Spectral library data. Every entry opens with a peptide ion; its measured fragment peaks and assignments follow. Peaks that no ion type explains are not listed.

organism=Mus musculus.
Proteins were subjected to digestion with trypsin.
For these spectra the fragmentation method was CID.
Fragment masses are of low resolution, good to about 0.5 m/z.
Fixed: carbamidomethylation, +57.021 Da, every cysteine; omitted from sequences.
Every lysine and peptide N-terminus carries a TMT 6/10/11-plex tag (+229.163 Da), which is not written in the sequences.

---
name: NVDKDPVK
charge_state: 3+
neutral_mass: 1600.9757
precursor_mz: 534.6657
m_z: [376.30,515.80,522.94,528.59,558.21,572.28,573.36,613.78]
abundance: [3,100,13,12,5,39,5,2]
annotation: ["y1","b5^2","y5^2","precursor-H2O^3","b3","y3","y3 13C","b7^2"]
Probability: 99%